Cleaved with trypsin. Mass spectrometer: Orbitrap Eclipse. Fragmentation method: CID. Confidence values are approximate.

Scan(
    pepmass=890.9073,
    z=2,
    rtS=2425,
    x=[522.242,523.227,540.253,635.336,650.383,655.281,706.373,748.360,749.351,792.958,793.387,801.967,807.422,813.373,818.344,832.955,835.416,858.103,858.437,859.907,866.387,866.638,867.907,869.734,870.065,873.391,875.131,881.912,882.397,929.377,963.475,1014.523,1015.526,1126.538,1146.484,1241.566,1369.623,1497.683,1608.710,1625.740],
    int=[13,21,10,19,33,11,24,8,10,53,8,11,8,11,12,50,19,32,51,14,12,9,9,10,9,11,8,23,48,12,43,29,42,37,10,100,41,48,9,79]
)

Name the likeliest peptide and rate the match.
[+229.1629]-NSGFAEQYDQQQH, 0.99

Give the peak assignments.
522.242,y4-H2O+
523.227,y4-NH3+
540.253,y4+
635.336,b4+
655.281,y5+
706.373,b5+
807.422,a6+
818.344,y6+
835.416,b6+
881.912,p-H2O++
882.397,p-NH3++
929.377,y7-NH3+
963.475,b7+
1126.538,b8+
1146.484,y9+
1241.566,b9+
1369.623,b10+
1497.683,b11+
1608.710,b12-NH3+
1625.740,b12+